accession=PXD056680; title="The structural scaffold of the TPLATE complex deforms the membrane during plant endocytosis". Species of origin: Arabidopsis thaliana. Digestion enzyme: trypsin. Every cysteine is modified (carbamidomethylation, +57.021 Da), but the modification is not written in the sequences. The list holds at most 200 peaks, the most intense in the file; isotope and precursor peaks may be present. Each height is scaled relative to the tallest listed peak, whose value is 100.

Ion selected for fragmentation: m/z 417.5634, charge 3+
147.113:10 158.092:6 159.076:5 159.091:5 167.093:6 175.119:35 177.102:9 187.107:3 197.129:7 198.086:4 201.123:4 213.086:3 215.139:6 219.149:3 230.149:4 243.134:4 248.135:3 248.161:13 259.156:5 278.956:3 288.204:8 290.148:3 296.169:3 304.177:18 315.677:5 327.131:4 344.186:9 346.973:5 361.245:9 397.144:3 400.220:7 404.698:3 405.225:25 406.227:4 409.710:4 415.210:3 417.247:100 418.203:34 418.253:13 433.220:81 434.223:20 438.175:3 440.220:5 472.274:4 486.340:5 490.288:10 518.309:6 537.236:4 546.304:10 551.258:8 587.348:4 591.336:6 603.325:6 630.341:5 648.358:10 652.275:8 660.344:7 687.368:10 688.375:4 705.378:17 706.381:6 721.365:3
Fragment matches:
- y1, 147.113
- int(GT), 159.076
- int(LT-H2O), 197.129
- int(LT), 215.139
- y2-H2O, 230.149
- int(EL), 243.134
- y2, 248.161
- y5++, 296.169
- b2, 304.177
- y6-H2O++, 315.677
- y7-H2O++, 344.186
- y3, 361.245
- a3, 405.225
- a3 M+1, 406.227
- b3-H2O, 415.210
- b3, 433.220
- b3 M+1, 434.223
- y4-H2O, 472.274
- y4, 490.288
- a4, 518.309
- b4, 546.304
- y5, 591.336
- b5, 603.325
- y6-H2O, 630.341
- y6, 648.358
- b6, 660.344
- y7-H2O, 687.368
- y7-H2O M+1, 688.375
- y7, 705.378
- y7 M+1, 706.381
Proposed peptide: RFELGGTELTK
Certainty: 99%
Also possible: -
Elemental formula: C55H91N15O18
Monoisotopic mass: 1249.6667 Da
Intensity explained: 51%
Backbone bonds with an ion: 9 of 10
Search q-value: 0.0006
Precursor neutral mass: 1249.668 Da
Residues the ladder does not order: R1-F2